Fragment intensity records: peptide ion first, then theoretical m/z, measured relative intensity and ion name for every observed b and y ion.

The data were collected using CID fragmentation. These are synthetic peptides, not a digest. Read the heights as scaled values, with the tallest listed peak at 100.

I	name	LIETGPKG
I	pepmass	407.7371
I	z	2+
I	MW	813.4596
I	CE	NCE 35
n	M/Z	RelativeIntensity	annotation
1	227.18	34	b2+
2	294.65	1	y6++
3	301.19	2	y3+
4	351.20	2	y7++
5	356.22	5	b3+
6	358.21	10	y4+
7	370.22	3	b7++
8	457.27	3	b4+
9	459.26	12	y5+
10	588.30	100	y6+
11	701.38	6	y7+

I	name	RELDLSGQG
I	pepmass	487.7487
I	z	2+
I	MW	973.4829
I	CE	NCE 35
n	M/Z	RelativeIntensity	annotation
1	204.10	5	y2+
2	261.12	6	y3+
3	286.15	1	b2+
4	348.15	12	y4+
5	357.69	2	b6++
6	386.20	9	b7++
7	399.24	6	b3+
8	450.23	100	b8++
9	461.24	5	y5+
10	514.26	6	b4+
11	576.26	3	y6+
12	627.35	34	b5+
13	714.38	43	b6+
14	771.40	13	b7+

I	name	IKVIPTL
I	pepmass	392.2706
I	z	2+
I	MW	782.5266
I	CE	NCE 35
n	M/Z	RelativeIntensity	annotation
1	132.10	5	y1+
2	233.15	3	y2+
3	242.19	8	b2+
4	326.72	3	b6++
5	330.20	100	y3+
6	335.73	2	y6++
7	341.25	4	b3+
8	443.29	3	y4+
9	454.34	85	b4+
10	542.35	7	y5+
11	551.39	2	b5+
12	652.44	18	b6+
13	670.45	3	y6+

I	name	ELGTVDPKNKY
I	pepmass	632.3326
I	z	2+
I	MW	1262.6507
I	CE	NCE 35
n	M/Z	RelativeIntensity	annotation
1	243.13	5	b2+
2	310.18	4	y2+
3	325.19	1	y5++
4	382.70	20	y6++
5	401.20	4	b4+
6	420.73	1	b8++
7	424.22	8	y3+
8	477.75	1	b9++
9	482.76	19	y8++
10	500.27	5	b5+
11	511.27	28	y9++
12	541.80	22	b10++
13	552.31	2	y4+
14	567.81	13	y10++
15	615.30	49	b6+
16	649.37	100	y5+
17	764.39	18	y6+
18	840.45	7	b8+
19	863.46	12	y7+
20	954.49	3	b9+
21	964.51	3	y8+
22	1021.53	11	y9+
23	1082.58	2	b10+

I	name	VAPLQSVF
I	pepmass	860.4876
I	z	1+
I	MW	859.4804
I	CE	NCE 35
n	M/Z	RelativeIntensity	annotation
1	381.25	2	b4+
2	480.25	4	y4+
3	509.31	8	b5+
4	596.34	12	b6+
5	690.38	100	y6+
6	695.41	73	b7+
7	761.42	1	y7+

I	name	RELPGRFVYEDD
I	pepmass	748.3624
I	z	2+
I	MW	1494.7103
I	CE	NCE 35
n	M/Z	RelativeIntensity	annotation
1	286.15	2	b2+
2	355.21	2	b6++
3	399.24	3	b3+
4	428.74	1	b7++
5	559.81	3	b9++
6	624.33	21	b10++
7	640.25	3	y5+
8	681.84	100	b11++
9	709.41	2	b6+
10	1097.49	4	y9+
11	1210.57	4	y10+
12	1339.62	1	y11+

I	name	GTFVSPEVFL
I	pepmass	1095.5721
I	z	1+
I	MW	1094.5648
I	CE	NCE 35
n	M/Z	RelativeIntensity	annotation
1	378.24	1	y3+
2	492.25	6	b5+
3	507.28	1	y4+
4	604.33	77	y5+
5	691.37	32	y6+
6	718.34	13	b7+
7	790.43	6	y7+
8	817.41	100	b8+
9	937.50	8	y8+
10	964.48	79	b9+

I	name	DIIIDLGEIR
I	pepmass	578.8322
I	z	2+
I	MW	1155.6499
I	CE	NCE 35
n	M/Z	RelativeIntensity	annotation
1	175.12	3	y1+
2	229.12	35	b2+
3	288.20	11	y2+
4	342.20	55	b3+
5	417.25	20	y3+
6	455.29	32	b4+
7	464.78	45	y8++
8	474.27	53	y4+
9	570.31	17	b5+
10	587.35	15	y5+
11	683.40	38	b6+
12	702.38	74	y6+
13	740.42	17	b7+
14	815.46	100	y7+
15	869.46	11	b8+
16	928.55	74	y8+
17	982.55	12	b9+

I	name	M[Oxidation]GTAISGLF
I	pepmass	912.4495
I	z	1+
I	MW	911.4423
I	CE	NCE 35
n	M/Z	RelativeIntensity	annotation
1	377.15	5	b4+
2	490.23	30	b5+
3	536.31	10	y5+
4	577.27	11	b6+
5	607.34	7	y6+
6	634.29	18	b7+
7	708.39	5	y7+
8	747.37	100	b8+
9	765.41	2	y8+

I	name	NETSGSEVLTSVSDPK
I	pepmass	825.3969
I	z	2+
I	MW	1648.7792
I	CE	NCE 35
n	M/Z	RelativeIntensity	annotation
1	244.09	32	b2+
2	345.14	5	b3+
3	359.19	17	y3+
4	423.73	5	y8++
5	432.17	3	b4+
6	446.22	23	y4+
7	489.19	7	b5+
8	545.29	16	y5+
9	576.23	5	b6+
10	609.81	1	y12++
11	632.33	63	y6+
12	653.33	2	y13++
13	705.27	12	b7+
14	733.37	100	y7+
15	768.38	6	y15++
16	804.34	28	b8+
17	846.46	75	y8+
18	917.42	28	b9+
19	945.53	52	y9+
20	1018.47	23	b10+
21	1074.57	26	y10+
22	1105.50	6	b11+
23	1161.60	19	y11+
24	1204.57	8	b12+
25	1218.62	35	y12+
26	1291.60	25	b13+
27	1305.65	42	y13+
28	1406.63	94	b14+
29	1503.68	2	b15+

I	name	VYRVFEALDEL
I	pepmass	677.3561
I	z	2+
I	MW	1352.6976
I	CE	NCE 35
n	M/Z	RelativeIntensity	annotation
1	261.14	4	y2+
2	263.14	2	b2+
3	376.17	14	y3+
4	419.24	7	b3+
5	433.23	2	b7++
6	489.26	8	y4+
7	518.31	6	b4+
8	546.29	12	y9++
9	547.29	18	b9++
10	560.29	12	y5+
11	611.81	100	b10++
12	627.82	2	y10++
13	665.38	9	b5+
14	689.34	4	y6+
15	794.42	16	b6+
16	836.40	3	y7+
17	865.46	17	b7+
18	935.47	5	y8+
19	978.54	44	b8+
20	1091.57	2	y9+
21	1093.57	17	b9+
22	1222.61	5	b10+

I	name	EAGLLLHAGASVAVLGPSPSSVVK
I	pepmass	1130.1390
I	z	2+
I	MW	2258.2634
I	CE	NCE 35
n	M/Z	RelativeIntensity	annotation
1	432.28	2	y4+
2	484.28	3	b5+
3	519.31	2	y5+
4	597.36	3	b6+
5	616.37	15	y6+
6	703.40	2	y7+
7	734.42	23	b7+
8	778.94	2	b17++
9	800.45	28	y8+
10	805.46	32	b8+
11	831.96	21	y18++
12	857.47	100	y9+
13	862.48	8	b9+
14	888.50	11	y19++
15	933.52	24	b10+
16	945.05	7	y20++
17	958.02	2	b21++
18	970.56	58	y10+
19	1001.59	2	y21++
20	1007.55	2	b22++
21	1020.55	9	b11+
22	1030.10	14	y22++
23	1057.09	7	b23++
24	1065.62	11	y23++
25	1069.63	27	y11+
26	1119.62	8	b12+
27	1140.66	31	y12+
28	1190.65	24	b13+
29	1239.73	16	y13+
30	1289.72	46	b14+
31	1326.76	34	y14+
32	1397.80	12	y15+
33	1402.81	66	b15+
34	1454.82	68	y16+
35	1459.83	21	b16+
36	1525.86	57	y17+
37	1643.91	10	b18+
38	1662.92	38	y18+
39	1776.00	8	y19+
40	1828.00	1	b20+

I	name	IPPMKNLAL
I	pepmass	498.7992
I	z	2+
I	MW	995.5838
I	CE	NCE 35
n	M/Z	RelativeIntensity	annotation
1	211.14	14	b2+
2	393.73	15	y7++
3	397.73	2	b7++
4	433.25	38	b8++
5	439.24	2	b4+
6	442.26	100	y8++
7	681.38	1	b6+
8	786.45	61	y7+
9	794.46	2	b7+
10	865.50	7	b8+
11	883.51	2	y8+

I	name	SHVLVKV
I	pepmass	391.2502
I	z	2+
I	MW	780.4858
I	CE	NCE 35
n	M/Z	RelativeIntensity	annotation
1	118.09	5	y1+
2	225.10	98	b2+
3	246.18	24	y2+
4	324.17	48	b3+
5	332.71	19	b6++
6	345.25	12	y3+
7	347.73	24	y6++
8	437.25	29	b4+
9	458.33	40	y4+
10	536.32	95	b5+
11	557.40	100	y5+
12	664.41	16	b6+